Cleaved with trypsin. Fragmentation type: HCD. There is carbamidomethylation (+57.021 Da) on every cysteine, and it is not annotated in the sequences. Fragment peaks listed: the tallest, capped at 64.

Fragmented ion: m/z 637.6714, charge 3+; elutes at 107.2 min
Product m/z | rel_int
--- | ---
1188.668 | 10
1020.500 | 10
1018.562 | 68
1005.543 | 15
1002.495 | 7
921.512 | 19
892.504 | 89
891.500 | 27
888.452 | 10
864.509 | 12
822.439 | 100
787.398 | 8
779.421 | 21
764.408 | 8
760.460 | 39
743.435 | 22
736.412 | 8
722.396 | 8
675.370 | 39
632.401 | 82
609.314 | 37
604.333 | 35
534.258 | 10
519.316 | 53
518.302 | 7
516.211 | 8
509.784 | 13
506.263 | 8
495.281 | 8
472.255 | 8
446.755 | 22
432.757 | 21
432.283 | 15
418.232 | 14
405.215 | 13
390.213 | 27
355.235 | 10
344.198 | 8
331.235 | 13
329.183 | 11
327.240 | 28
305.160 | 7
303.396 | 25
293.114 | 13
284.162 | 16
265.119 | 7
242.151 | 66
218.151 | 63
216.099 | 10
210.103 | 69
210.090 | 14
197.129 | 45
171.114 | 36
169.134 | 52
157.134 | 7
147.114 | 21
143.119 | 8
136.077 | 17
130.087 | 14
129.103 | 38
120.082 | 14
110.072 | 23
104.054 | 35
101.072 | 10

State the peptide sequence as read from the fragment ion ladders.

The precursor ion (m/z 637.6714, charge 3+) has a neutral mass of 1909.992 Da.

Reading from the C-terminal end, the y series starts at water plus a proton (19.018):
y1 147.114: +128.096 = K
y2 218.151: +71.037 = A
y3 331.235: +113.084 = L/I
y4 432.283: +101.048 = T
y5 519.316: +87.033 = S
y6 632.401: +113.085 = L/I
y7 760.460: +128.059 = Q
y8 891.500: +131.040 = M
y9 1005.543: +114.043 = N
MH+ minus the last y ion: 905.46 = a gap that this step does not resolve

b ladder from the N-terminus, baseline proton = 1.007:
b2 171.114: +170.107 = a mass that would fit A + V, or G + L/I
b3 242.151: +71.037 = A
b4 355.235: +113.084 = L/I
b5 518.302: +163.067 = Y
b(n) 1020.500: +502.198 = a gap that this step does not resolve

The complement of y 1005.543 lies 388.16 from b 518.302: a gap that this step does not resolve

What the steps support is <170.107>ALY<388.16>NMQLSTLAK; they leave the rest open. I and L are not distinguished.

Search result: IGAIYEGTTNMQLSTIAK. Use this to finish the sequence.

IG accounts for the 170.107 gap (calc. 170.106).
EGTT accounts for the 388.16 gap (calc. 388.159).
The peptide's calculated mass is 1909.982 Da.

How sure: confident
Explained peaks: 101.07 [Imm-Q] | 104.05 [Imm-M] | 129.10 [y1-H2O] | 130.09 [y1-NH3] | 136.08 [Imm-Y] | 143.12 [a2] | 147.11 [y1] | 171.11 [b2] | 218.15 [y2] | 242.15 [b3] | 327.24 [a4] | 329.18 [int QLS] | 331.24 [y3] | 355.24 [b4] | 405.22 [int GAIY] | 432.28 [y4] | 518.30 [b5] | 519.32 [y5] | 632.40 [y6] | 743.44 [y7-NH3] | 760.46 [y7] | 787.40 [b8-H2O] | 888.45 [b9-H2O] | 891.50 [y8] | 1002.50 [b10-H2O] | 1005.54 [y9] | 1020.50 [b10]
Apparently also in the isolation window: KGGTQHLGLPVFASVAEAK (3+, m/z 637.36): 418.23 [y4] | 472.26 [b5] | 604.33 [y6] | 609.31 [b6] | 675.37 [y7] | 722.40 [b7] | 779.42 [b8] | 822.44 [y8] | 892.50 [b9] | 921.51 [y9] | 1018.56 [y10] | 1188.67 [y12]